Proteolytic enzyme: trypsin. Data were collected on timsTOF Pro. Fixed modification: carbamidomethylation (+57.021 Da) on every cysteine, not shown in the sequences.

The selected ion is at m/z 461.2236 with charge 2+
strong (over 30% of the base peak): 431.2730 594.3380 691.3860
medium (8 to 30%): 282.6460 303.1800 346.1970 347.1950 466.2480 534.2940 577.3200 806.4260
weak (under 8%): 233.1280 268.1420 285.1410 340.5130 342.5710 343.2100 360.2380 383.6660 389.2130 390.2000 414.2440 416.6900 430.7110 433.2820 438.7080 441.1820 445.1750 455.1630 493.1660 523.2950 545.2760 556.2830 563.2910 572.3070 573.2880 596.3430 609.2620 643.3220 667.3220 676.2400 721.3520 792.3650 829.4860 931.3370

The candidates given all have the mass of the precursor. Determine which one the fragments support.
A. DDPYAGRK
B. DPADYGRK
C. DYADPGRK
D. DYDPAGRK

Candidate A: DDPYAGRK. Matches (b and y ions) = 6 for A, 3 for B, 3 for C and 3 for D.

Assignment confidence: 99%
Labelled peaks: 360.2380 is y3+, 431.2730 is y4+, 594.3380 is y5+, 691.3860 is y6+, 346.1970 is y6++, 806.4260 is y7+, 343.2100 is y3-NH3+, 414.2440 is y4-NH3+, 577.3200 is y5-NH3+